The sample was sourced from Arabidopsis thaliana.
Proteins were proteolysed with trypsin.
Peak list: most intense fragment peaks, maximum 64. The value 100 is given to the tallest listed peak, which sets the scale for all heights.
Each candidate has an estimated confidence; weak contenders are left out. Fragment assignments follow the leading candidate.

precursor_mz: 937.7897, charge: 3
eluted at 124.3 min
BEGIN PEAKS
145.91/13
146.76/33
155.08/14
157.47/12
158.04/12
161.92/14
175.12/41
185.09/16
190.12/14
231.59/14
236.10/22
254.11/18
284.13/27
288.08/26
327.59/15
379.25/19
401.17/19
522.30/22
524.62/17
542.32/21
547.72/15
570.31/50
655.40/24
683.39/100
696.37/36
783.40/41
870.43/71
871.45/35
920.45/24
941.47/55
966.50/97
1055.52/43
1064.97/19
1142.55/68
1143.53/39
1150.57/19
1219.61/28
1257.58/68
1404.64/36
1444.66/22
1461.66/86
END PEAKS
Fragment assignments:
175.12,y1
522.30,y4
696.37,y6
783.40,y7
870.43,y8
941.47,y9
1055.52,y10
1142.55,y11
1257.58,y12
1404.64,y13
1461.66,y14
570.31,b5
683.39,b6
966.50,b9
1444.66,y14-17
1219.61,b12-18
655.40,a6
155.08,internal-PG
185.09,internal-PS
284.13,internal-PGE
401.17,internal-EPSS
Proposed peptide: LVGHYLPGEPSSIGFDSNASSSSSLFR
Confidence in the match: 99%
Modified residues: none
Formula: C124H187N33O42
Intensity explained: 71%
Measured neutral mass: 2810.347 Da
Cleavage: one end was not made by the enzyme
Order not shown by the fragments: L1-Y5, P7-E9, P10-I13, S24-F26